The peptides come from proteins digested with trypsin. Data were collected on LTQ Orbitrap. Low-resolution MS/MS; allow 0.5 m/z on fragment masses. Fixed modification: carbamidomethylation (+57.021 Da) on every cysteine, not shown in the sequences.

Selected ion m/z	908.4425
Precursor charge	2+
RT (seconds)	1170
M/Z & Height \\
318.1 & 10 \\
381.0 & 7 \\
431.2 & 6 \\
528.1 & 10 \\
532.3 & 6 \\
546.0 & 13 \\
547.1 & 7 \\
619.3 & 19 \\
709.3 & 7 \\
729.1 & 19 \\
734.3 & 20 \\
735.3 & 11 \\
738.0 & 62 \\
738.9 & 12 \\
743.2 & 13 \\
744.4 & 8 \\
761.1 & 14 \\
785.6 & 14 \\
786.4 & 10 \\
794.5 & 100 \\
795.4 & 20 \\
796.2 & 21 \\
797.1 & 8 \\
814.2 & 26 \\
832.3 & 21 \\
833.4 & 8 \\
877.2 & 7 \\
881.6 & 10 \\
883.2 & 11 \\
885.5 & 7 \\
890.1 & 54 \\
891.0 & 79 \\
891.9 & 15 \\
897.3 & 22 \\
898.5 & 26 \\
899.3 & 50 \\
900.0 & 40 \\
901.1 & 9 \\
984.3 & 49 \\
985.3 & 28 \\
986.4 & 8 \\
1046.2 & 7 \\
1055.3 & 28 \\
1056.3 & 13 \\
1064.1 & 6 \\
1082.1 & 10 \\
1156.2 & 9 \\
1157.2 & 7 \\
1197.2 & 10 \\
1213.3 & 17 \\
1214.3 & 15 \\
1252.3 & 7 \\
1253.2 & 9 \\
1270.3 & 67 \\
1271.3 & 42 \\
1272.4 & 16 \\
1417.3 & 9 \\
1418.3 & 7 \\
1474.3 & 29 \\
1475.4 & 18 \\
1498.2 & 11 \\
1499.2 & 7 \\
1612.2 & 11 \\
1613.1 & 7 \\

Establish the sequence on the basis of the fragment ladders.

Precursor m/z 908.4425, charge 2+, neutral mass 1814.870 Da.

The y ions, taken from the C-terminus, build up from water plus a proton (19.018):
y ion 318.1: +299.1 = a gap, perhaps L/I + W
y ion 431.2: +113.1 = L/I
y ion 532.3: +101.1 = T
y ion 619.3: +87.0 = S
y ion 734.3: +115.0 = D
y ion 897.3: +163.0 = Y
y ion 984.3: +87.0 = S
y ion 1055.3: +71.0 = A
y ion 1156.2: +100.9 = T
y ion 1213.3: +57.1 = G
y ion 1270.3: +57.0 = G
y ion 1417.3: +147.0 = F
y ion 1474.3: +57.0 = G
Intact peptide (MH+) less the final y ion: 341.6 = residues left unassigned

The b-ion series, read from the N-terminus, with a start of 1.007 (one proton):
b ion 546.0: +545.0 = residues left unassigned
b ion 761.1: +215.1 = a gap, perhaps K/Q + S, or N + T
b ion 832.3: +71.2 = A
b ion 1197.2: +364.9 = residues left unassigned

These steps get as far as [gap 341.6]GFGGTASYDSTL[gap 299.1], leaving the gaps open. I and L are not distinguished.

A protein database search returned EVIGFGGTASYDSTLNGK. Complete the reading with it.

341.6 Da is EVI, whose residues add up to 341.195.
299.1 Da is NGK, whose residues add up to 299.159.
Whole peptide: calculated 1814.869 Da, measured 1814.870.

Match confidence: confident
Peaks accounted for:
- 318.1: y3
- 381.0: b4-H2O
- 431.2: y4
- 528.1: b5-H2O or y10 2+
- 532.3: y5
- 546.0: b5
- 619.3: y6
- 709.3: y14 2+
- 734.3: y7
- 735.3: y7 iso1
- 738.0: y15 2+
- 743.2: b8-H2O
- 744.4: b8-H2O iso1
- 761.1: b8
- 794.5: y16 2+
- 814.2: b9-H2O
- 832.3: b9
- 833.4: b9 iso1
- 897.3: y8
- 899.3: p-H2O 2+
- 984.3: y9
- 985.3: y9 iso1
- 1055.3: y10
- 1056.3: y10 iso1
- 1156.2: y11
- 1157.2: y11 iso1
- 1197.2: b12
- 1213.3: y12
- 1214.3: y12 iso1
- 1252.3: y13-H2O
- 1270.3: y13
- 1271.3: y13 iso1
- 1417.3: y14
- 1418.3: y14 iso1
- 1474.3: y15
- 1475.4: y15 iso1